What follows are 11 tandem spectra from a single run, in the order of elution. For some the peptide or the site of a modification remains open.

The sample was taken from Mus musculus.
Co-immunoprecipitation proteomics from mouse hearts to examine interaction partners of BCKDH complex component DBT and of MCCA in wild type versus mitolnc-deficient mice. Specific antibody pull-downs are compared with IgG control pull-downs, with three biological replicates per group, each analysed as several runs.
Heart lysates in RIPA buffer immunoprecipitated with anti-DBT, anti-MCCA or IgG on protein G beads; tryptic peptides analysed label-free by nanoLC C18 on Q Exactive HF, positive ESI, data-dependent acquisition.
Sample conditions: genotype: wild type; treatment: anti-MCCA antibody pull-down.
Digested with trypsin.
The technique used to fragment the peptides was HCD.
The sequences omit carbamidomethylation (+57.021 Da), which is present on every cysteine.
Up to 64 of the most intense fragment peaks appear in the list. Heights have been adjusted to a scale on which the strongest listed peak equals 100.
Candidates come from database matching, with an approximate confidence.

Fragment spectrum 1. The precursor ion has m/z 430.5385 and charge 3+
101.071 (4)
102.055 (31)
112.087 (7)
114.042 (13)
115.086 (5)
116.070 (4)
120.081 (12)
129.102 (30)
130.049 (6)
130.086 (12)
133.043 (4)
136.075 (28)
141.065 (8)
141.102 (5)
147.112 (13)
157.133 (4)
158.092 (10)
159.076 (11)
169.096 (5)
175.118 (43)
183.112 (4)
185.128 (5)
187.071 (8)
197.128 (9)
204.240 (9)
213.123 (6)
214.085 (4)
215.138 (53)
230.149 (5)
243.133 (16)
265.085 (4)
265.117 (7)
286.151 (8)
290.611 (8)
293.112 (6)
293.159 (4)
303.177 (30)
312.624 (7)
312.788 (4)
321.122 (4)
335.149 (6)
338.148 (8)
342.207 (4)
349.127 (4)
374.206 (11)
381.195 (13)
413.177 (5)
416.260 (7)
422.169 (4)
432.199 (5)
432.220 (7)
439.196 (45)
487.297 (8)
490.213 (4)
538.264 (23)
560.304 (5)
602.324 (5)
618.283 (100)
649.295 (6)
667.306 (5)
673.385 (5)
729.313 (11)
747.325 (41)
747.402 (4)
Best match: TKYETEVTM(+31.99)R
Confidence in the match: 90%
Modified residues: dioxidation on M9 | Molecular formula: C53H88N14O21S | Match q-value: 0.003 | Order not shown by the fragments: T1-K2, Y3-T5
Peak identities: y3 = 439.196; y1 = 175.118; imm E = 102.055; imm Y = 136.075; y4 = 538.264; y1-17 = 158.092; y2 = 338.148; imm R-17 = 112.087; b2-17 = 213.123; y5-18 = 649.295; y5 = 667.306; b2 = 230.149; y2-17 = 321.122; y3-17 = 422.169

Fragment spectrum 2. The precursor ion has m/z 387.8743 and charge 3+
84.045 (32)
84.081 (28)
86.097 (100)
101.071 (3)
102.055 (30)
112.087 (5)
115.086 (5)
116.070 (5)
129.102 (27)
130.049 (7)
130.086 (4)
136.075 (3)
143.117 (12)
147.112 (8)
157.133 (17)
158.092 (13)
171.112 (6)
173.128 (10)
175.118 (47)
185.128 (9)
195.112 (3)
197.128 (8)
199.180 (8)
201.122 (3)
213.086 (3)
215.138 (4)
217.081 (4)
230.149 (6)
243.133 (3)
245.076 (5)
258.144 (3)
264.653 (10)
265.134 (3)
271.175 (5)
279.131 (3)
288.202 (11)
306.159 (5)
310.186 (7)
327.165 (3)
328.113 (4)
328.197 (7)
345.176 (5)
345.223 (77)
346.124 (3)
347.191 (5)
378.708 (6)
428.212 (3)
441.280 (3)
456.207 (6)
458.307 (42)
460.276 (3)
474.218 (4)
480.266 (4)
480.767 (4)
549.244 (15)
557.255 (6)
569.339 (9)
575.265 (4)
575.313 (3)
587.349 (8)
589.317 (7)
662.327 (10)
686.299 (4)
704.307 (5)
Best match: TKDETELGLR
Confidence in the match: 75%
Peak identities: imm L/I = 86.097; y3 = 345.223; y1 = 175.118; y4 = 458.307; imm E-18 = 84.045; imm E = 102.055; imm K-17 = 84.081; y1-17 = 158.092; int(LG-28) = 143.117; y2 = 288.202; y5-18 = 569.339; y5 = 587.349; y3-17 = 328.197; int(LG) = 171.112; b4-18 = 456.207; b5-18 = 557.255; b2 = 230.149; int(DE) = 245.076; y2-17 = 271.175; imm R-17 = 112.087; b6 = 704.307; b3 = 345.176; b4 = 474.218; int(EL-28) = 215.138; int(DE-28) = 217.081; int(DET-18) = 328.113; b5 = 575.265; b6-18 = 686.299; y4-17 = 441.280; int(EL) = 243.133; int(DET) = 346.124; b5-18^2 = 279.131; b3-18 = 327.165

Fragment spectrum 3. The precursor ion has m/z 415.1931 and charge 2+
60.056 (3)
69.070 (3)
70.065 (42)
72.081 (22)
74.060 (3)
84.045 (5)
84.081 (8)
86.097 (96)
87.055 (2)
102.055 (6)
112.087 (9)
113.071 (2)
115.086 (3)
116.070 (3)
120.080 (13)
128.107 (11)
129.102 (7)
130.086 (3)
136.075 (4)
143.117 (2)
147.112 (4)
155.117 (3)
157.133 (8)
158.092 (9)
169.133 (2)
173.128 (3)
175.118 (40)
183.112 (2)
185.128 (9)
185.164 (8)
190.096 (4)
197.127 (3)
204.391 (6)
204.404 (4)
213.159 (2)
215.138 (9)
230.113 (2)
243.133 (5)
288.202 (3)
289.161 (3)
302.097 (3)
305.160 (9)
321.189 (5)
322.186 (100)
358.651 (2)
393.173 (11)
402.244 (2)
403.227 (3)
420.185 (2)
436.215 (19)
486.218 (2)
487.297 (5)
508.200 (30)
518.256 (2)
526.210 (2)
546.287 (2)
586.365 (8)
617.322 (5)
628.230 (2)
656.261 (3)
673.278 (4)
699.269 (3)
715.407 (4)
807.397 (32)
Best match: LAADDFR + a sodium ion in place of a proton (+21.982 Da) (site open)
Confidence in the match: 90%
Peak identities: y2 = 322.186; imm L/I = 86.097; y1 = 175.118; b5 = 508.200; imm F = 120.080; y1-17 = 158.092; b2 = 185.128; imm R-17 = 112.087; y2-17 = 305.160; a2 = 157.133; y6-17 = 699.269; y5-17 = 628.230; y6^2 = 358.651

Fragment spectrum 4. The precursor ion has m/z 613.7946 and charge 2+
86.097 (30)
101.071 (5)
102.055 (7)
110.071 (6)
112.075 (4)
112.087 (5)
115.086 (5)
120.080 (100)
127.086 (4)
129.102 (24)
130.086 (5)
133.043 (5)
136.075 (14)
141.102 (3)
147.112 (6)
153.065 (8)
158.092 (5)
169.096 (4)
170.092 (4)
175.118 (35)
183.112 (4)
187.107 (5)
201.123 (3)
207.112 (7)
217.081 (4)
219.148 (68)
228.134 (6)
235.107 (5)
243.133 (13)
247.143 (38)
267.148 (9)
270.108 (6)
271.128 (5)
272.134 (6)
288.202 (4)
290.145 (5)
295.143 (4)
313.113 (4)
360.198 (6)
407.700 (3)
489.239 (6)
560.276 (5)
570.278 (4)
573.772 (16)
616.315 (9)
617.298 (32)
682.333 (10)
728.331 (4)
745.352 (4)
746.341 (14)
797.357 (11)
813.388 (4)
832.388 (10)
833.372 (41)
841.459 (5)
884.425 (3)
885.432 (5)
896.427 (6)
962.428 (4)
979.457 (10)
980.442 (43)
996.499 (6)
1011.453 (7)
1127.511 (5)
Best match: VFFSEGAQ(+0.98)ANR
Confidence in the match: 55%
Next best: VFFSEGAQAN(+0.98)R, probability 45%
Organism: Mus musculus
Peak identities under the best match: imm F = 120.080; a2 = 219.148; y9 = 980.442; y8 = 833.372; b2 = 247.143; y1 = 175.118; y6 = 617.298; y7 = 746.341; int(FF-28) = 267.148; int(FS-28) = 207.112; imm E = 102.055; y3 = 360.198; y2-17 = 272.134; y4 = 489.239; y10 = 1127.511; int(FS) = 235.107; imm R-17 = 112.087; y1-17 = 158.092; y5 = 560.276; int(FF) = 295.143; int(SE) = 217.081; y7-18 = 728.331; y9-18 = 962.428

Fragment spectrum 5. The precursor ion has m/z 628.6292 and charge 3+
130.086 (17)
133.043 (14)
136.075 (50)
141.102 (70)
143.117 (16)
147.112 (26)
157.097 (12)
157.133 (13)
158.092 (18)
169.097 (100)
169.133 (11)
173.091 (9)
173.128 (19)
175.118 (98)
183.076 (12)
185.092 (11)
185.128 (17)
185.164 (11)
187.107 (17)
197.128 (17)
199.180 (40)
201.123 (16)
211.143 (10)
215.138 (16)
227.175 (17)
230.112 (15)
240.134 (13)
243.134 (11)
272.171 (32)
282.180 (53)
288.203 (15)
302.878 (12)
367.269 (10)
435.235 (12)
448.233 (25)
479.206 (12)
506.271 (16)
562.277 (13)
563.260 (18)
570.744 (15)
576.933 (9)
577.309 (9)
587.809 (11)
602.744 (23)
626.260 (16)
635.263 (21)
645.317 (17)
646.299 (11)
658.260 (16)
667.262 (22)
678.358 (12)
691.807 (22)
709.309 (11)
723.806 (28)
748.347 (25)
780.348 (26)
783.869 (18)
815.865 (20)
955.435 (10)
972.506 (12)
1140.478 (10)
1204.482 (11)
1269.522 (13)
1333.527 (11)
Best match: GVPALIEN(+0.98)DQHM(+15.99)NCIR
Confidence in the match: 55%
Next best: GVPALIENDQ(+0.98)HM(+15.99)NCIR, probability 35%
Organism: Mus musculus
Peak identities under the best match: y1 = 175.118; int(PAL) = 282.180; y11^2 = 723.806; y12^2 = 780.348; y12-64^2 = 748.347; y3 = 448.233; y9^2 = 602.744; y10^2 = 667.262; y11-64^2 = 691.807; y10-64^2 = 635.263; y13^2 = 815.865; y1-17 = 158.092; y13-64^2 = 783.869; y10-18^2 = 658.260; y9-64^2 = 570.744; y2 = 288.203; imm C(cam) = 133.043; y10-64 = 1269.522; y4 = 562.277; b2 = 157.097; y7-17^2 = 479.206; y5 = 709.309; y10 = 1333.527; y9 = 1204.482; y9-64 = 1140.478

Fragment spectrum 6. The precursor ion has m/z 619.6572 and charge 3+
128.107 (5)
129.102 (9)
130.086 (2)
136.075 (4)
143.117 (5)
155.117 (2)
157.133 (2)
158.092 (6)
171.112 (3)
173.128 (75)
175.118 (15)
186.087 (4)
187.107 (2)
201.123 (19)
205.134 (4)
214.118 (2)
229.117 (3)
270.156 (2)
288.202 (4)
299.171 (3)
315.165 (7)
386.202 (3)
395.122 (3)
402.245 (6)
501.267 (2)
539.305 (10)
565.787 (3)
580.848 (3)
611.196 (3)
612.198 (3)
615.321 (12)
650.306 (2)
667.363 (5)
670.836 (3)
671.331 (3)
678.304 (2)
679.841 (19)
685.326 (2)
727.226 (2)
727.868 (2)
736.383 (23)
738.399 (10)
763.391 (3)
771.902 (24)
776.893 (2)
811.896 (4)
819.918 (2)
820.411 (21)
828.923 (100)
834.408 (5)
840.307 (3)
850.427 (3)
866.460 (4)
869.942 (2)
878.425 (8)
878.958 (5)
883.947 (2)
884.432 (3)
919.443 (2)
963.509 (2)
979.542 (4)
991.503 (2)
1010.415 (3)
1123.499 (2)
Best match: TVNALEVELQAQHNLR + a sodium ion in place of a proton (+21.982 Da) (site open)
Confidence in the match: 90%
Peak identities: y14^2 = 828.923; a2 = 173.128; y13^2 = 771.902; y12^2 = 736.383; y14-17^2 = 820.411; b2 = 201.123; y11^2 = 679.841; y1 = 175.118; y10^2 = 615.321; y6 = 738.399; y4 = 539.305; b8 = 878.425; b3 = 315.165; y1-17 = 158.092; y3 = 402.245; y5 = 667.363; int(NA) = 186.087; y8 = 979.542; y7 = 866.460; y2 = 288.202; b4 = 386.202; y13-17^2 = 763.391; y11-17^2 = 671.331; int(EV) = 229.117; a8 = 850.427; y11-18^2 = 670.836; int(NAL) = 299.171; y9^2 = 565.787; b9 = 991.503; int(VN) = 214.118; y12-17^2 = 727.868; y4^2 = 270.156; y14-18^2 = 819.918; a9 = 963.509; y15-17^2 = 869.942

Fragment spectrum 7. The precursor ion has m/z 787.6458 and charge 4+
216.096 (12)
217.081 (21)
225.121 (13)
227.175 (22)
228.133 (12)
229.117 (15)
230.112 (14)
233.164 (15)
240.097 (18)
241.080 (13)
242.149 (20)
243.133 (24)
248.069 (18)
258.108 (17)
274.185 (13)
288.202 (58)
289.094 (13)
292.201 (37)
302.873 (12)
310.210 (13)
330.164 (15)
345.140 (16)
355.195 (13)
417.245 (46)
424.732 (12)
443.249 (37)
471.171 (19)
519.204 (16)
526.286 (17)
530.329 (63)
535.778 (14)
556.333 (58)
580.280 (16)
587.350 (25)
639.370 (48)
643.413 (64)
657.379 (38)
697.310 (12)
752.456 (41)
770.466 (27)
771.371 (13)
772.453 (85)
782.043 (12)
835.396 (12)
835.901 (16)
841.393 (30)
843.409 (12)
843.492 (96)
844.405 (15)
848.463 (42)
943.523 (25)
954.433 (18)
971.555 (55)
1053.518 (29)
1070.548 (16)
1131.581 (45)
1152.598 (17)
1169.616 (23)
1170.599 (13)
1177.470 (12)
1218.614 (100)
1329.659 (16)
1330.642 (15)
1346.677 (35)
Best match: QTEELNKQVVSSSEQLQSCQAEIIELR via the M+1 peak
Confidence in the match: 99%
Modified residues: only the fixed ones | Molecular formula: C130H220N38O50S | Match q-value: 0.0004 | Order not shown by the fragments: Q1-T2, E3-K7, Q8-V9, S11-Q15, L26-R27
Peak identities: y10 = 1218.614; y7 = 843.492; y6 = 772.453; y5 = 643.413; y4 = 530.329; y2 = 288.202; y8 = 971.555; y3 = 417.245; y9 = 1131.581; y11 = 1346.677; b9-17 = 1053.518; int(EL) = 243.133; b10 = 1169.616; int(II) = 227.175; int(SE) = 217.081; int(QL) = 242.149; b4-17 = 471.171; int(SC) = 248.069; int(EQ-18) = 240.097; int(EQ) = 258.108; y11-17 = 1329.659; b9 = 1070.548; int(SEQ) = 345.140; b15-17^2 = 835.901; b15^2 = 844.405; b2 = 230.112; b9^2 = 535.778; int(EL-18) = 225.121; int(CQ) = 289.094; b14-18^2 = 771.371; int(QS) = 216.096; int(LN) = 228.133; b15-18^2 = 835.396; b6-18 = 697.310; b7 = 843.409

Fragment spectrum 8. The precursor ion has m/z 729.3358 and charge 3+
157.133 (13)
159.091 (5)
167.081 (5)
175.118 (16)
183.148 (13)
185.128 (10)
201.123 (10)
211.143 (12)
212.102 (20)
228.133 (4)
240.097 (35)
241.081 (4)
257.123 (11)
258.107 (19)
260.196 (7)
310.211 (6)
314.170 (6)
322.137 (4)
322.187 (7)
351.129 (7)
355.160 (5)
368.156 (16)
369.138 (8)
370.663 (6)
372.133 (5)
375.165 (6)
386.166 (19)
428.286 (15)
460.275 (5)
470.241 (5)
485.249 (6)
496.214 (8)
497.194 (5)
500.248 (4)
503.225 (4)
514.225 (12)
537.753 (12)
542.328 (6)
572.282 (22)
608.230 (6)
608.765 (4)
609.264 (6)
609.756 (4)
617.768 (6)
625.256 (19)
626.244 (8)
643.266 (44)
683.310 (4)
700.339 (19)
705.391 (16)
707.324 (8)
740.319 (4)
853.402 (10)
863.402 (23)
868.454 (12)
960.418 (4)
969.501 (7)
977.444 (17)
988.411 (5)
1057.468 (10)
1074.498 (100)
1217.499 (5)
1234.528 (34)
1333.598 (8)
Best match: (+42.01)-SQQQEPLVCPNYQSYFR
Confidence in the match: 85%
Modified residues: acetylation on the N-terminus | Molecular formula: C96H140N26O31S | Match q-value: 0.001 | Order not shown by the fragments: S1-Q2
Peak identities: y8 = 1074.498; b5 = 643.266; b2-18 = 240.097; y9 = 1234.528; y6 = 863.402; y4 = 572.282; int(PN) = 212.102; y5 = 700.339; b5-18 = 625.256; b2 = 258.107; b3 = 386.166; y7 = 977.444; b3-18 = 368.156; y1 = 175.118; int(PL-28) = 183.148; y8^2 = 537.753; b4 = 514.225; int(PL) = 211.143; int(QQ) = 257.123; y8-17 = 1057.468; b7 = 853.402; y10 = 1333.598; b4-18 = 496.214; b3-17 = 369.138; b5-17 = 626.244; y2 = 322.187; y9^2 = 617.768; int(PNY) = 375.165; y9-18^2 isotope = 609.264; y3 = 485.249; int(PLV) = 310.211; int(QEP) = 355.160; b4-17 = 497.194; y9-17 = 1217.499; int(CPN) = 372.133; int(PLVC) = 470.241; y9-18^2 = 608.765; b6 = 740.319; b2-17 = 241.081; y7-17 = 960.418; y5-17 = 683.310; int(PNYQ) = 503.225

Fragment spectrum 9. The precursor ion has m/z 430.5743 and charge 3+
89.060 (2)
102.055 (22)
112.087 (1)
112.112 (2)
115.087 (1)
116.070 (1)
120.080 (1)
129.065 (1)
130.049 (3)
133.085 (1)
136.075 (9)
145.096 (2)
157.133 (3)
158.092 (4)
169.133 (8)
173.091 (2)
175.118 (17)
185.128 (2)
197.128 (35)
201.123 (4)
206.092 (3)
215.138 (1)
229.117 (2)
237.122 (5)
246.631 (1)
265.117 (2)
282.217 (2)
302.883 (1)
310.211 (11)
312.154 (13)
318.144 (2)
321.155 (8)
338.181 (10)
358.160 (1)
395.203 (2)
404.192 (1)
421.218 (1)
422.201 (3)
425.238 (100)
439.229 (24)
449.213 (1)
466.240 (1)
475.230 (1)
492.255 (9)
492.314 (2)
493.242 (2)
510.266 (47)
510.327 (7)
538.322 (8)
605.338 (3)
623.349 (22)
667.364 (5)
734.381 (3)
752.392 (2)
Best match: (+26.02)-LGLDIEIATYR
Confidence in the match: 90%
Modified residues: an acetaldehyde adduct on the N-terminus | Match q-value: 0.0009 | Organism: Mus musculus | Order not shown by the fragments: L1-G2
Peak identities: b4 = 425.238; y4 = 510.266; b2 = 197.128; y3 = 439.229; y5 = 623.349; imm E = 102.055; y1 = 175.118; b3 = 310.211; y2 = 338.181; y4-18 = 492.255; imm Y = 136.075; a2 = 169.133; y2-17 = 321.155; b5 = 538.322; a5 = 510.327; int(TY-28) = 237.122; b6 = 667.364; int(LD-28) = 201.123; y1-17 = 158.092; y5-18 = 605.338; y6-18 = 734.381; y3-17 = 422.201; int(IA-28) = 157.133; int(TY) = 265.117; int(IA) = 185.128; a3 = 282.217; y6 = 752.392; int(LD) = 229.117; a1 = 112.112; y4-17 = 493.242; int(AT-28) = 145.096; int(AT) = 173.091; int(DIE) = 358.160; y3-18 = 421.218; imm R-17 = 112.087; y4-18^2 = 246.631

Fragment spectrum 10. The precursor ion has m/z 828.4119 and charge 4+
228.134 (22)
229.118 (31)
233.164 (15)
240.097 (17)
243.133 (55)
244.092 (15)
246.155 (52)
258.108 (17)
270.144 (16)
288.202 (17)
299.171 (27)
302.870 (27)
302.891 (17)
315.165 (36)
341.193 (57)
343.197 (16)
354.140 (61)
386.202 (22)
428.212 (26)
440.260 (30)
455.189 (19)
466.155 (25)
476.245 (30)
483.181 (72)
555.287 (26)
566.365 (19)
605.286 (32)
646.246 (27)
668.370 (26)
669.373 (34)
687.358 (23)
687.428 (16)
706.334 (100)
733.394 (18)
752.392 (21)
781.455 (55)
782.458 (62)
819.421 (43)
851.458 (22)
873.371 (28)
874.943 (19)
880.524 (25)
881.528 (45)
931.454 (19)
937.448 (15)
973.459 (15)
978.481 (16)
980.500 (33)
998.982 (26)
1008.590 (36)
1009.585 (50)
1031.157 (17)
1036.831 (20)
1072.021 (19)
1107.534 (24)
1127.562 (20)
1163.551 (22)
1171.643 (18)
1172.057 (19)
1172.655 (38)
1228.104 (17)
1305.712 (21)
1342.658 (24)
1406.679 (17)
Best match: TVNALEVELQAQH(+15.99)NLRDSLENTLTETEAR
Confidence in the match: 35%
Peak identities: y6 = 706.334; y2 = 246.155; y7 = 819.421; b3 = 315.165; y5 = 605.286; y4 = 476.245; int(NAL) = 299.171; int(NALE) = 428.212; y17-18^2 = 998.982; y19^2 = 1107.534; y10 = 1163.551; b4 = 386.202; y18^2 = 1072.021; y16^2 = 931.454; y21^2 = 1228.104; y24^2 = 1406.679

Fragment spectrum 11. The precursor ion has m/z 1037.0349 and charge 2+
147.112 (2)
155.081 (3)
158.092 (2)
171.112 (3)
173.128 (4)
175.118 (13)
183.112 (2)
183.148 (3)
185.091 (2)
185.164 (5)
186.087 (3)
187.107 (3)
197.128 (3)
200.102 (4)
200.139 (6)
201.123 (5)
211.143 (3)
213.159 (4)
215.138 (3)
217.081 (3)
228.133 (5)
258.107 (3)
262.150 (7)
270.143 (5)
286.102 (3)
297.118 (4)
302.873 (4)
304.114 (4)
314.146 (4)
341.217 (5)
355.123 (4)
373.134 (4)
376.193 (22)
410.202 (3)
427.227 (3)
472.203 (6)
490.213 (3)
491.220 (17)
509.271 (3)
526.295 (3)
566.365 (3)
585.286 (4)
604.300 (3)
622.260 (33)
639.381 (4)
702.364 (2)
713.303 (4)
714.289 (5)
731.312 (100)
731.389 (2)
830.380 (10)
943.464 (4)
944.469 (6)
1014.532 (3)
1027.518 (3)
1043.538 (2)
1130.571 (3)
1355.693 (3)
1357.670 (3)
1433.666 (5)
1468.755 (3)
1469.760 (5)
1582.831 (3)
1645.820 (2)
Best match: no peptide assigned